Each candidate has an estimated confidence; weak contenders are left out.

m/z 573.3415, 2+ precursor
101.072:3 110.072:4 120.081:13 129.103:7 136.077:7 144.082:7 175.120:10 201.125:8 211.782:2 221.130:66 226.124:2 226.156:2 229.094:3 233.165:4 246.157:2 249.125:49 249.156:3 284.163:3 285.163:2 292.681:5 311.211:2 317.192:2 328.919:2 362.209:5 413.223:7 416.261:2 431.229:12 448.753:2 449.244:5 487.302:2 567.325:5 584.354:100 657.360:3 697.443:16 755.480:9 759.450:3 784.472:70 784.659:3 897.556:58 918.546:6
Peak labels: 175.120: y1 +R, 246.157: y2 +A, 416.261: y4 +GI, 487.302: y5 +A, 584.354: y6 +P, 292.681: y6^2, 697.443: y7 +L, 784.472: y8 +S, 897.556: y9 +I, 249.125: b2 +TF, 362.209: b3 +I, 449.244: b4 +S, 567.325: y6-NH3, 284.163: y6-NH3^2, 431.229: b4-H2O, 221.130: a2, 201.125: internal-IS, 120.081: imm F
Peptide matches:
1) TFISLPAGIAR: 0.99
Mods: none; Formula: C53H88N14O14; Calculated mass: 1144.6604 Da; Intensity explained: 84%; Source protein: DedA protein (DEACI_1904, A0A8S0X509); Position in protein: 127-137; Observed mass: 1144.668 Da; Residues the ladder does not order: T1-F2, G8-I9

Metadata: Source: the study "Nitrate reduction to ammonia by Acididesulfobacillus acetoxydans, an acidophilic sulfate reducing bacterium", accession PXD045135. The sample under study is from Acididesulfobacillus acetoxydans. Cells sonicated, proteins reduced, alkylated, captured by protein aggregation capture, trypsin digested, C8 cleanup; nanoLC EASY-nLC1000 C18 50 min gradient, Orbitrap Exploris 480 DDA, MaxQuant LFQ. Recorded for this sample: strain: DSM 29876; material: cells; medium: anoxic basal medium with glycerol and yeast extract; time: mid-exponential phase; treatment: nitrate as electron acceptor (20 mM nitrate). Protease for the digest: trypsin. Fragmentation was carried out by HCD, with Orbitrap Exploris 480 as the instrument.